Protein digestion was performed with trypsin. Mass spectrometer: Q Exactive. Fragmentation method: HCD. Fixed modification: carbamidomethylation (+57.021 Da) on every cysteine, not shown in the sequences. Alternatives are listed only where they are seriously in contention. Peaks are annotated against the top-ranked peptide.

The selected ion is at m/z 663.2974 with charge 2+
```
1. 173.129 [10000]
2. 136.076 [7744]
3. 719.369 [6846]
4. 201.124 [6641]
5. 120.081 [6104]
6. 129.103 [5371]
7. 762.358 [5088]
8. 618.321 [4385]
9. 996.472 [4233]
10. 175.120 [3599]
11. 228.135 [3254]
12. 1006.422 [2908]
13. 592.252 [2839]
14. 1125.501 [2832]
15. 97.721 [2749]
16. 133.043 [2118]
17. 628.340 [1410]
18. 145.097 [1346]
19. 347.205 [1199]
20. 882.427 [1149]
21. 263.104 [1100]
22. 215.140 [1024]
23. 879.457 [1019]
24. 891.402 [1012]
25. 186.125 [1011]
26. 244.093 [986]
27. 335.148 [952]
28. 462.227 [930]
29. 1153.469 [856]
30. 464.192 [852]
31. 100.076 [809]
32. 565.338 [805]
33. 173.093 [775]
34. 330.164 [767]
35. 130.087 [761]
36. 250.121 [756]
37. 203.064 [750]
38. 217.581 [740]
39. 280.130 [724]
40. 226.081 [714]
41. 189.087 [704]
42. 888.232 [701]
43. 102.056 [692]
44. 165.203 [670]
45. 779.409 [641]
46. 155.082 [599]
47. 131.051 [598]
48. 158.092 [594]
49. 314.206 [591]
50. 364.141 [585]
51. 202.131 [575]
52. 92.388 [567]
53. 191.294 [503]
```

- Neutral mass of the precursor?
  1324.580 Da, obtained as 2 × (m/z − 1.00728).

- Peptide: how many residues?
  Peptide length = 11 residues.

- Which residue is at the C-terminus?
  R, that is, arginine.

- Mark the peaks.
  102.056 (E immonium), 120.081 (F immonium), 133.043 (C(cam) immonium), 145.097 (a2+), 155.082 (b2-H2O+), 158.092 (y1-NH3+), 173.093 (b2+), 175.120 (y1+), 335.148 (y2+), 464.192 (y3+), 592.252 (y4+), 762.358 (y6+), 891.402 (y7+), 1006.422 (y8+)

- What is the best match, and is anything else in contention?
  {"ATFDEGLQECR": 0.99}
Likely interfering peptide: SLENYTGVDTAR [z=2] - 201.124 (b2+), 330.164 (b3+), 347.205 (y3+), 618.321 (y6+), 719.369 (y7+), 882.427 (y8+), 996.472 (y9+)